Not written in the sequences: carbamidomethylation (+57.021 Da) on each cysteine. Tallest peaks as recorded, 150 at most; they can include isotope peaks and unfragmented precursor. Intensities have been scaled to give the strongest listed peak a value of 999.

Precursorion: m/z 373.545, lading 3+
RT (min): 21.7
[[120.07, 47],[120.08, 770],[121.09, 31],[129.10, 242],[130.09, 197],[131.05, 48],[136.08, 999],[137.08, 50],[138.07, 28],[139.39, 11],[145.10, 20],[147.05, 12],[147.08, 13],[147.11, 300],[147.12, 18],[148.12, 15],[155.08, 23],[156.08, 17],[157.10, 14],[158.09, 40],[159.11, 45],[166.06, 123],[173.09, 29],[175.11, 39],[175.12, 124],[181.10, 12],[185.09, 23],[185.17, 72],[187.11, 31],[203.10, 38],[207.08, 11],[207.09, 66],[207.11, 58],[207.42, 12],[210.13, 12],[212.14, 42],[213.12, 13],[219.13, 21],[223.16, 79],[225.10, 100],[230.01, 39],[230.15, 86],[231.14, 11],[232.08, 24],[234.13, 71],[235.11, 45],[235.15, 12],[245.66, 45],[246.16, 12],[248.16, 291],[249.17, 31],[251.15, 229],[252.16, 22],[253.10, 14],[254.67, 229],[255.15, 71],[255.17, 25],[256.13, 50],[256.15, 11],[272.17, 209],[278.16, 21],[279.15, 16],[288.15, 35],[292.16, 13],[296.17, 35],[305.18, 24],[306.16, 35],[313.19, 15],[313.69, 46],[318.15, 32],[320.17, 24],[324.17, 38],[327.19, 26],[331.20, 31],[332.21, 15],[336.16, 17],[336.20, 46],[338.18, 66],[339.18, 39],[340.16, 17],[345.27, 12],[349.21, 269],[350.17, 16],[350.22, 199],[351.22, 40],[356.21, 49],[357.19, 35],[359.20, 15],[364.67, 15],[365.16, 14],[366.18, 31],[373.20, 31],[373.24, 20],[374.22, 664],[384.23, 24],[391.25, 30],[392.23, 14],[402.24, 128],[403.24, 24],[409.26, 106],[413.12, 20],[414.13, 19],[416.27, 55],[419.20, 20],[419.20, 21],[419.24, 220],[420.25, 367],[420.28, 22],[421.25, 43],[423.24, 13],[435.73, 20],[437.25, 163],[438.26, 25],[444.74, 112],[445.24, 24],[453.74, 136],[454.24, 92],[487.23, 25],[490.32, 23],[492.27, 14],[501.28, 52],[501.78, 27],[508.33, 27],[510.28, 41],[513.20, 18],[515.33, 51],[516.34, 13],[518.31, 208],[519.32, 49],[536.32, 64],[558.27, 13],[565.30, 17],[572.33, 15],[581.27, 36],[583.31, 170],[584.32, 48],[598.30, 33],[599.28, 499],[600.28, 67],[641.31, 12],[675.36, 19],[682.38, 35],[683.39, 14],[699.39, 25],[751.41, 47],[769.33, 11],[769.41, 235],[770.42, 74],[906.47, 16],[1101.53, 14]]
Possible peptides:
1. VIHSVYATTK (prob. 99%)
Modified residues: none; Calculated monoisotopic mass: 1117.6132 Da; Matched intensity: 59%; Bonds covered: 9 of 9; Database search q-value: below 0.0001
What each peak is:
  129.10 y1-H2O
  130.09 y1-NH3
  136.08 immonium Y
  137.08 immonium Y 13C
  145.10 internal AT-CO
  147.11 y1
  148.12 y1 13C
  155.08 internal AT-H2O
  159.11 internal SV-CO
  173.09 internal AT
  175.11 y3²⁺
  185.09 internal TT-H2O
  185.17 a2
  187.11 internal SV
  203.10 internal TT
  207.09 internal HS-H2O
  207.11 internal YA-CO
  210.13 b4-H2O²⁺
  219.13 b4²⁺
  223.16 internal IH-CO
  225.10 internal HS
  230.15 y2-H2O
  231.14 y2-NH3
  235.11 internal YA
  248.16 y2
  249.17 y2 13C
  251.15 internal IH
  252.16 internal IH 13C
  292.16 y5²⁺
  306.16 internal HSV-H2O
  318.15 internal YAT-H2O
  320.17 internal IHS-H2O
  324.17 internal HSV
  331.20 y3-H2O
  332.21 b3-H2O
  336.16 internal YAT
  338.18 internal IHS
  349.21 y3
  350.17 internal SVY
  350.22 b3
  351.22 b3 13C
  402.24 y4-H2O
  403.24 y4-H2O 13C
  409.26 a4
  419.24 b4-H2O
  420.25 y4
  421.25 y4 13C
  437.25 b4
  438.26 b4 13C
  444.74 y8-H2O²⁺
  445.24 y8-H2O²⁺ 13C
  453.74 y8²⁺
  454.24 y8²⁺ 13C
  487.23 internal HSVY
  501.28 y9-H2O²⁺
  501.78 y9-H2O²⁺ 13C
  508.33 a5
  510.28 y9²⁺
  518.31 b5-H2O
  519.32 b5-H2O 13C
  536.32 b5
  565.30 y5-H2O
  583.31 y5
  584.32 y5 13C
  682.38 y6
  683.39 y6 13C
  699.39 b6
  751.41 y7-H2O
  769.41 y7
  770.42 y7 13C
  906.47 y8

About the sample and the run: Peptides were produced with trypsin as the protease. Instrument: Orbitrap Exploris 480 (fragmentation by HCD).